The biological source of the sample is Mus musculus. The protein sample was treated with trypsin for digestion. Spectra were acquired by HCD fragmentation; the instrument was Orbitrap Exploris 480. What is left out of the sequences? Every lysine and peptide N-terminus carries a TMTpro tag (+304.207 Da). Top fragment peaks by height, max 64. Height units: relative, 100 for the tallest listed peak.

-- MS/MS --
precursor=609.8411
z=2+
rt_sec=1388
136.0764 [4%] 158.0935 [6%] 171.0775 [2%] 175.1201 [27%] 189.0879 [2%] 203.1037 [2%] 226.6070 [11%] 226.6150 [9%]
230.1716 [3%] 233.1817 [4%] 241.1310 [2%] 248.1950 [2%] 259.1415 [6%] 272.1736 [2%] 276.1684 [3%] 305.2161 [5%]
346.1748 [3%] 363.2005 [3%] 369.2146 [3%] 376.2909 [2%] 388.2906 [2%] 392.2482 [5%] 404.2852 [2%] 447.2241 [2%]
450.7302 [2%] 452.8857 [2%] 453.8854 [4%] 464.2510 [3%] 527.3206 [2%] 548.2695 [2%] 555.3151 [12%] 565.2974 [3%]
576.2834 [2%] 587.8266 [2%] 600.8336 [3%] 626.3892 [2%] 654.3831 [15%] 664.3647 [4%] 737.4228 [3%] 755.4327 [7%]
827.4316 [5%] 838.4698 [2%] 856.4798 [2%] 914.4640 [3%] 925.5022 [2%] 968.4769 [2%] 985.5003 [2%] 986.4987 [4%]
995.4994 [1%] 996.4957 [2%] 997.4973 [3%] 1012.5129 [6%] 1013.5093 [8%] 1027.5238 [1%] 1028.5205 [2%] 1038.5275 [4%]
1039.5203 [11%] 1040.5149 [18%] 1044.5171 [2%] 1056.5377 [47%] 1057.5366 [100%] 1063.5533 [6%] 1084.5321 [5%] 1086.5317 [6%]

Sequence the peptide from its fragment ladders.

The 2+ precursor ion, m/z 609.8411, has neutral mass 1217.668 Da.

y series, C-terminal residue first, counted from water plus a proton (19.018):
y1 175.1201: +156.1023 = R
y2 276.1684: +101.0483 = T
y3 363.2005: +87.0321 = S
y4 464.2510: +101.0505 = T
y5 565.2974: +101.0464 = T
y6 664.3647: +99.0673 = V
y7 827.4316: +163.0669 = Y
The gap from the last y ion to the whole peptide (MH+) is 391.24, which corresponds to S with the terminal +304.21

b ladder, starting at 1.007 for a proton, read from the N-terminus:
b1 392.2482: +391.2409 = S with the terminal +304.21
b2 555.3151: +163.0669 = Y
b3 654.3831: +99.0680 = V
b4 755.4327: +101.0496 = T
b5 856.4798: +101.0471 = T
Whole peptide (MH+, less water) minus the last b ion: 344.18 = a gap, left open

Peptide match SYVTTSTR; calc. mass 1217.658 Da.

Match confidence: confident, 99%
Fragment assignments: 136.0764 [imm(Y)]; 158.0935 [y1-NH3]; 175.1201 [y1]; 259.1415 [y2-NH3]; 276.1684 [y2]; 305.2161 [intact tag]; 346.1748 [y3-NH3]; 363.2005 [y3]; 392.2482 [b1]; 447.2241 [y4-NH3]; 464.2510 [y4]; 527.3206 [a2]; 548.2695 [y5-NH3]; 555.3151 [b2]; 565.2974 [y5]; 600.8336 [p-H2O^2+]; 626.3892 [a3]; 654.3831 [b3]; 664.3647 [y6]; 737.4228 [b4-H2O]; 755.4327 [b4]; 827.4316 [y7]; 838.4698 [b5-H2O]; 856.4798 [b5]; 925.5022 [b6-H2O]